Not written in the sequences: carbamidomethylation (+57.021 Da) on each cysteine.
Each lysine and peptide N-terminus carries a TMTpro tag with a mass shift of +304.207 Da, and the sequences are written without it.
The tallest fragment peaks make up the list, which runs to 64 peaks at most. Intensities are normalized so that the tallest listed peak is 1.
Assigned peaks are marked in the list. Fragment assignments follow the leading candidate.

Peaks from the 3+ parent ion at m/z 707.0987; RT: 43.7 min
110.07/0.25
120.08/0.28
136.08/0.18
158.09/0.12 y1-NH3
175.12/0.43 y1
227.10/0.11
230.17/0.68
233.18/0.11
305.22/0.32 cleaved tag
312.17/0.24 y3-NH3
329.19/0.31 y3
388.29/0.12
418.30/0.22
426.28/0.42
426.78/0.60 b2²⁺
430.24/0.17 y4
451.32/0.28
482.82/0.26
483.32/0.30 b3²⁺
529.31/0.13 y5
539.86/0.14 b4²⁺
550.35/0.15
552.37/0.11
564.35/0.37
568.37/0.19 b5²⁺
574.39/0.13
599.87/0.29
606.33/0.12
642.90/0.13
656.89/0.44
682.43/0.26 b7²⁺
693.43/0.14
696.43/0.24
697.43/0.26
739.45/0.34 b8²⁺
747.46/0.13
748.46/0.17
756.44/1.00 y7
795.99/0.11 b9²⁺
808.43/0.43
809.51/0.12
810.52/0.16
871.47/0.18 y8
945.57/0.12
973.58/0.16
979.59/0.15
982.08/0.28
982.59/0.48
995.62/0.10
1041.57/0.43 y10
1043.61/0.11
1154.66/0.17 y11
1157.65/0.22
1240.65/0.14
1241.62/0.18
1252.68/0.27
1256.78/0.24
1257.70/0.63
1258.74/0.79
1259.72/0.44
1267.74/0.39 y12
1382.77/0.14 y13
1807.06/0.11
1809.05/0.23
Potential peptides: {"KDLIGIDNLVTPGR": 0.99}
Molecular formula: C82[13C]14H165N21[15N]4O27; Theoretical neutral mass: 2118.2658 Da; Precursor mass error: +4.0 ppm; Matched intensity: 35%; Backbone bonds with an ion: 12 of 13; From protein: FERM, ARHGEF and pleckstrin domain-containing protein 1 (Farp1, F8VPU2); Location: 748-761; Protein's organism: Mus musculus; Observed mass: 2118.274 Da

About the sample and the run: Material from Mus musculus was analysed. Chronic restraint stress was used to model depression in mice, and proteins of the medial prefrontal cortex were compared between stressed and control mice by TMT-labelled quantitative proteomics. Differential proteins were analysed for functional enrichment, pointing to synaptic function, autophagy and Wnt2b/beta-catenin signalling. Recorded for this sample: material: medial prefrontal cortex. The sample was digested using trypsin. The instrument in this experiment was Orbitrap Fusion Lumos.